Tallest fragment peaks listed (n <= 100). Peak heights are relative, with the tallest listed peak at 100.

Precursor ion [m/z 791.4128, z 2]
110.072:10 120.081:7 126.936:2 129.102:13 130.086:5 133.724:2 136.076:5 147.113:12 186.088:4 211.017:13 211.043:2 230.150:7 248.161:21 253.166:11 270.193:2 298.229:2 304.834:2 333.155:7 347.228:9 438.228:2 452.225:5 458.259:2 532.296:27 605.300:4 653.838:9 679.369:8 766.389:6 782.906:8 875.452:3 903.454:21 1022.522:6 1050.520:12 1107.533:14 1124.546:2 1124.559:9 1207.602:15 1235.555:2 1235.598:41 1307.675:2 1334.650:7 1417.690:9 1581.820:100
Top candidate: LRFDFSHFGQVTK
Probability: 0.99
Chemical formula: C74H108N20O19
Calculated mass: 1580.8100 Da
Explained intensity: 87%
Organism: Bacillus subtilis
Neutral mass: 1580.811 Da
Residues whose order the peaks leave open: L1-R2, F3-D4
Matched peaks: Imm-H at 110.072 | Imm-F at 120.081 | y1-H2O at 129.102 | y1-NH3 at 130.086 | y1 at 147.113 | internal-GQ at 186.088 | y2-H2O at 230.150 | y2 at 248.161 | b2-NH3 at 253.166 | b2 at 270.193 | internal-FGQ at 333.155 | y3 at 347.228 | b7²⁺ at 452.225 | y4-NH3 at 458.259 | b4 at 532.296 | b5 at 679.369 | b6 at 766.389 | precursor-NH3²⁺ at 782.906 | a7 at 875.452 | b7 at 903.454 | a8 at 1022.522 | b8 at 1050.520 | b9 at 1107.533 | a10 at 1207.602 | b10 at 1235.598 | b11 at 1334.650 | b12-H2O at 1417.690 | precursor at 1581.820

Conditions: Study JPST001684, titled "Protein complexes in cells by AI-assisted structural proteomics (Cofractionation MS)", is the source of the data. Sample: Bacillus subtilis subsp. subtilis str. 168. Sample conditions: strain: 168. enzyme=trypsin. Spectra were acquired on Q Exactive.